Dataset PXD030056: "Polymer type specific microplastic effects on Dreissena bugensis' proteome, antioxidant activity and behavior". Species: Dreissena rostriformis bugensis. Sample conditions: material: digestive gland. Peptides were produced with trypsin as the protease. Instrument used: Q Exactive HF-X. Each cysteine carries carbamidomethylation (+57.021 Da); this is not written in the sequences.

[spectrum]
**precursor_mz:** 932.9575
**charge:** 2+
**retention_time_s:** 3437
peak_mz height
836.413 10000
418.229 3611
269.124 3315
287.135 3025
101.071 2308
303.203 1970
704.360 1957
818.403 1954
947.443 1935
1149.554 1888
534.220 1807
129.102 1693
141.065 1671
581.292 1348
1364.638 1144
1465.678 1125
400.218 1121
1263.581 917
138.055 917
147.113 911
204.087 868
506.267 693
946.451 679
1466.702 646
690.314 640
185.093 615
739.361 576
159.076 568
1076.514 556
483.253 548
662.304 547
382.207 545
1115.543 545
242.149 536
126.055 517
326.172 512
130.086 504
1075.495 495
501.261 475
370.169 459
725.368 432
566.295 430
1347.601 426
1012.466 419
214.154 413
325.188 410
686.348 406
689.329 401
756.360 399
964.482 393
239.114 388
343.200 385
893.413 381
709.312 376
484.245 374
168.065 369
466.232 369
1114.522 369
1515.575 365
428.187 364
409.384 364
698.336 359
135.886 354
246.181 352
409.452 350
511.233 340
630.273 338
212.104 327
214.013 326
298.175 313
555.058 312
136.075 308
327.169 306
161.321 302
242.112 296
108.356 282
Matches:
#1 GTQLTTNGQQPGTYN(+0.98)GVK: 0.99
Theoretical neutral mass: 1863.8963 Da
Mass error: +2.2 ppm
Residues whose order the peaks leave open: G1-T2, T6-N7, G8-Q10, G12-T13
Fragment matches: {"147.113": "y1 +K", "246.181": "y2 +V", "303.203": "y3 +G", "418.229": "y4 +N(+0.98)", "581.292": "y5 +Y", "739.361": "y7 +GT", "836.413": "y8 +P", "1149.554": "y11 +GQQ", "1364.638": "y13 +TN", "1465.678": "y14 +T", "159.076": "b2 +GT", "287.135": "b3 +Q", "400.218": "b4 +L", "501.261": "b5 +T", "129.102": "y1-H2O", "130.086": "y1-NH3", "818.403": "y8-H2O", "947.443": "y9-NH3", "1075.495": "y10-NH3", "141.065": "b2-H2O", "269.124": "b3-H2O", "382.207": "b4-H2O", "483.253": "b5-H2O", "484.245": "b5-NH3", "1012.466": "b10-NH3", "214.154": "int QL-CO", "242.149": "int QL", "325.188": "int TQL-H2O", "343.200": "int TQL", "428.187": "int NGQQ", "534.220": "int PGTYN(+0.98)", "101.071": "Q immonium", "136.075": "Y immonium"}